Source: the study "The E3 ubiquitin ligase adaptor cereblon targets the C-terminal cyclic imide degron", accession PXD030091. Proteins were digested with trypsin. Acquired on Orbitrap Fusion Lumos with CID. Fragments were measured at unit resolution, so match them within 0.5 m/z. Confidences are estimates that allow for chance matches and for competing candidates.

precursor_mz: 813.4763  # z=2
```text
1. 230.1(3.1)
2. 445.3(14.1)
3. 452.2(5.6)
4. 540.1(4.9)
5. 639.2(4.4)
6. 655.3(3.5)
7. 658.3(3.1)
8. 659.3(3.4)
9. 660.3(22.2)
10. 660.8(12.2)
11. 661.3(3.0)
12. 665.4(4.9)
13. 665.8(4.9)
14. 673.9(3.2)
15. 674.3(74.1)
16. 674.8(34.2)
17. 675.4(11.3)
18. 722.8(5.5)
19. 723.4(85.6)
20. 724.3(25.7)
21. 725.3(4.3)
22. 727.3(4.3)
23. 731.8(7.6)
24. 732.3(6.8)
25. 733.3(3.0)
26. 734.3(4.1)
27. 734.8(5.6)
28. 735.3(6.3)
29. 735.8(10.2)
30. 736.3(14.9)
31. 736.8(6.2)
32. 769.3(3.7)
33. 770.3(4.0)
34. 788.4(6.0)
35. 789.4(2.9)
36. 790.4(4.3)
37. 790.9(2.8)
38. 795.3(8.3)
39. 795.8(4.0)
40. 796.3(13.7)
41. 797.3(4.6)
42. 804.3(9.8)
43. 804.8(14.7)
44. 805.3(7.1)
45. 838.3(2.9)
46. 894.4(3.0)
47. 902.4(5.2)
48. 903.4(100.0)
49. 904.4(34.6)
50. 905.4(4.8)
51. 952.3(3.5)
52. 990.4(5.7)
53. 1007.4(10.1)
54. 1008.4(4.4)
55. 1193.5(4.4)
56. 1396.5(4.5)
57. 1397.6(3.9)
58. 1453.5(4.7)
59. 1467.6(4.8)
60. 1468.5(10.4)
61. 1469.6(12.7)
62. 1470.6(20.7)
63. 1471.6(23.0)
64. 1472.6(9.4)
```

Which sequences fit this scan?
{"(+229.16)-SK(+229.16)NDSK(+229.16)PY": "98%"}

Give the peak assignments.
723.4 y4; 838.3 y5; 952.3 y6; 655.3 y7^2+; 674.3 b2; 788.4 b3; 903.4 b4; 990.4 b5; 770.3 b3-H2O; 804.3 precursor-H2O^2+; 724.3 y4 isotope; 789.4 b3 isotope; 904.4 b4 isotope

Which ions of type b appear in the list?
b2, b3, b4 and b5.

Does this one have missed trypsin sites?
The sequence shows 1: after K2.

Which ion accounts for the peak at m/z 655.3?
Peak m/z 655.3 -> y7^2+: the last 7 residues (KNDSKPY), charge 2+.

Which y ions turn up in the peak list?
y4, y5, y6 and y7.